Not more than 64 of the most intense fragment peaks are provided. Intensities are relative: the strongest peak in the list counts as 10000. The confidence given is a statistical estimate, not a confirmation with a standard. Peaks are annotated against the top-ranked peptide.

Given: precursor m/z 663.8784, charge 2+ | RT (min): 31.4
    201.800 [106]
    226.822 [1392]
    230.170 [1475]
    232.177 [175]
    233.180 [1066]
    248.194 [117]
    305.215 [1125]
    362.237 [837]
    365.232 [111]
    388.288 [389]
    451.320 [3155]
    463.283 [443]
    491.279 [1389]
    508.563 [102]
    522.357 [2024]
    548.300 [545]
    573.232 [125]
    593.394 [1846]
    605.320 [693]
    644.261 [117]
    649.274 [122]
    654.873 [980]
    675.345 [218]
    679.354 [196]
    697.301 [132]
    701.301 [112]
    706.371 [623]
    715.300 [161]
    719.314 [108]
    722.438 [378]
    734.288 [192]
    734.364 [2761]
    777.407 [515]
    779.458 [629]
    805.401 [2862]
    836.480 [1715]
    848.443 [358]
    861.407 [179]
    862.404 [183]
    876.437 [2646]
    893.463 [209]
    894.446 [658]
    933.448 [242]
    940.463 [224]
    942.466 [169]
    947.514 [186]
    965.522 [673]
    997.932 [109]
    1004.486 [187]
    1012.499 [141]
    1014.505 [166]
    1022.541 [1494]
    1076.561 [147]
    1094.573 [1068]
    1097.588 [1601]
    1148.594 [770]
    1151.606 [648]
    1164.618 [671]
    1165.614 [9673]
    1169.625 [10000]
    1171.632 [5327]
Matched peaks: [(305.22, "intact tag"), (362.24, "b1"), (451.32, "y1"), (463.28, "a2"), (491.28, "b2"), (522.36, "y2"), (548.30, "b3"), (593.39, "y3"), (605.32, "b4"), (654.87, "precursor-H2O++"), (706.37, "a5"), (722.44, "y4"), (734.36, "b5"), (777.41, "a6"), (779.46, "y5"), (805.40, "b6"), (836.48, "y6"), (848.44, "a7"), (876.44, "b7"), (947.51, "y7-H2O"), (965.52, "y7")]
Call: (tmtpro)-GEGGEAAK(tmtpro) [0.99]
Calculated mass: 1325.7436 Da; Mass error: -1.0 ppm; Share of listed intensity explained: 40%; Cleavages seen: 7 of 7; From protein: Cytochrome c domain-containing protein (Bd1611, Q6MML6); Location: 120-127; Neutral mass: 1325.742 Da; Stretches of unproven order: none

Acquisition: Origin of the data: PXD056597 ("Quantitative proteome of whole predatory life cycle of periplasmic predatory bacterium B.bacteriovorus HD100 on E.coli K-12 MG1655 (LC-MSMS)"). organism=Bdellovibrio bacteriovorus HD100. The sample: strain: HD100 and K-12 MG1655; material: cell pellet; genotype: wild type; medium: Ca/HEPES buffer. The enzyme used for digestion was trypsin. MS instrument: Orbitrap Fusion Lumos.